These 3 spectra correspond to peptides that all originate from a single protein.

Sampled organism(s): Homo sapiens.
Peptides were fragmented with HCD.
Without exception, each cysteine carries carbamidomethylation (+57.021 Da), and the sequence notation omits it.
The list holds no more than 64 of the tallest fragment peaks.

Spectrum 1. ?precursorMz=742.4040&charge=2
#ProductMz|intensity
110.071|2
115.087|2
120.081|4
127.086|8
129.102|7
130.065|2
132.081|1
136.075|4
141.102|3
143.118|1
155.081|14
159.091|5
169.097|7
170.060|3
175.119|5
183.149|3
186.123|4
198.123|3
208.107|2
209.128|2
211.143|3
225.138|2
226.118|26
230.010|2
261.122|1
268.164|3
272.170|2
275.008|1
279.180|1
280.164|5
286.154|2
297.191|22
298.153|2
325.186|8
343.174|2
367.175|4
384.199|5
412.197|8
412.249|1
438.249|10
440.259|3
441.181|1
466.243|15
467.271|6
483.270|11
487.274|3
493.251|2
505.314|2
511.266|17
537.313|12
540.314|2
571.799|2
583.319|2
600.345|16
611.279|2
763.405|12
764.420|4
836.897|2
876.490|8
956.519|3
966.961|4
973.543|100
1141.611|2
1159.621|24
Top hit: GPAVWPIYPTGLGR - 0.99
Fragment matches: 175.119 is y1, 600.345 is y6, 763.405 is y7, 876.490 is y8, 973.543 is y9, 487.274 is y9++, 1159.621 is y10, 155.081 is b2, 226.118 is b3, 325.186 is b4, 511.266 is b5, 583.319 is y6-NH3, 956.519 is y9-NH3, 1141.611 is y10-H2O, 571.799 is y10-NH3++, 208.107 is b3-H2O, 493.251 is b5-H2O, 127.086 is a2, 198.123 is a3, 297.191 is a4, 483.270 is a5, 141.102 is int PA-CO, 169.097 is int PA, 183.149 is int PI-CO, 211.143 is int PI, 261.122 is int YP, 268.164 is int PAV, 286.154 is int VW, 136.075 is Imm-Y, 159.091 is Imm-W

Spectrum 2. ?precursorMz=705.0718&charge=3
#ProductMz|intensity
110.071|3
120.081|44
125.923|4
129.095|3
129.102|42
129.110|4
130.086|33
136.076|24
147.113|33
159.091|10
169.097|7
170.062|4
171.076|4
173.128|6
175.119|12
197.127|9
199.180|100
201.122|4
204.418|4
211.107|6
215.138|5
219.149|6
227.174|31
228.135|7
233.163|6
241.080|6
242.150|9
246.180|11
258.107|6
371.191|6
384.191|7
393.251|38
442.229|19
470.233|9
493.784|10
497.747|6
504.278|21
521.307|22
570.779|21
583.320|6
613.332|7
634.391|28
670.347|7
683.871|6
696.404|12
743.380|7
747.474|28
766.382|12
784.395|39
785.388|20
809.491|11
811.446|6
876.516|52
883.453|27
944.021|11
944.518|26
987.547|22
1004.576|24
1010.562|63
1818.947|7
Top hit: (+42.01)-IPVKTDLSNVQELLQFVK - 0.90
Fragment matches: 147.113 is y1, 246.180 is y2, 393.251 is y3, 197.127 is y3++, 521.307 is y4, 634.391 is y5, 747.474 is y6, 876.516 is y7, 1004.576 is y8, 696.404 is b6, 809.491 is b7, 1010.562 is b9, 683.871 is b12++, 129.102 is y1-H2O, 130.086 is y1-NH3, 504.278 is y4-NH3, 987.547 is y8-NH3, 493.784 is y8-H2O++, 173.128 is int LS-CO, 199.180 is int LL-CO, 201.122 is int LS, 227.174 is int LL, 228.135 is int VQ, 242.150 is int LQ, 258.107 is int QE, 371.191 is int QEL, 120.081 is Imm-F

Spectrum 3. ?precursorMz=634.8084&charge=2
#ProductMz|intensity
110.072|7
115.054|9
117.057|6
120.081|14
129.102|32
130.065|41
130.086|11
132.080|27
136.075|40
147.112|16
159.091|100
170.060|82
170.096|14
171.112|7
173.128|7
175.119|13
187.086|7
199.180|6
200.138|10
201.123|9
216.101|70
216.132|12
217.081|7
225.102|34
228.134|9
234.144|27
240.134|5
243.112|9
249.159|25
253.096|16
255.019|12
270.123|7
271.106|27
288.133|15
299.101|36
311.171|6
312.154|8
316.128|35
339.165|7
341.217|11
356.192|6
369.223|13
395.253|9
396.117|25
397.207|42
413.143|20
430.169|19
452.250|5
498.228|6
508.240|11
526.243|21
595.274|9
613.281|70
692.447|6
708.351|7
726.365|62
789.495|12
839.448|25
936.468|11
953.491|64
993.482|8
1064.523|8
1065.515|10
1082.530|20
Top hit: WENLLSEYSK - 0.99
Fragment matches: 147.112 is y1, 234.144 is y2, 397.207 is y3, 526.243 is y4, 613.281 is y5, 726.365 is y6, 839.448 is y7, 953.491 is y8, 1082.530 is y9, 316.128 is b2, 430.169 is b3, 129.102 is y1-H2O, 130.086 is y1-NH3, 216.132 is y2-H2O, 508.240 is y4-H2O, 595.274 is y5-H2O, 708.351 is y6-H2O, 936.468 is y8-NH3, 1064.523 is y9-H2O, 1065.515 is y9-NH3, 413.143 is b3-NH3, 288.133 is a2, 173.128 is int LS-CO, 200.138 is int NL-CO, 201.123 is int LS, 217.081 is int SE, 228.134 is int NL, 341.217 is int NLL, 136.075 is Imm-Y, 159.091 is Imm-W

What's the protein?
Protein O-glucosyltransferase 1 (POGLUT1, Q8NBL1).

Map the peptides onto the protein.
GPAVWPIYPTGLGR (170-183), IPVKTDLSNVQELLQFVK (312-329), WENLLSEYSK (359-368).

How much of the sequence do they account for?
Coverage by residue: 42 of 392 (11%).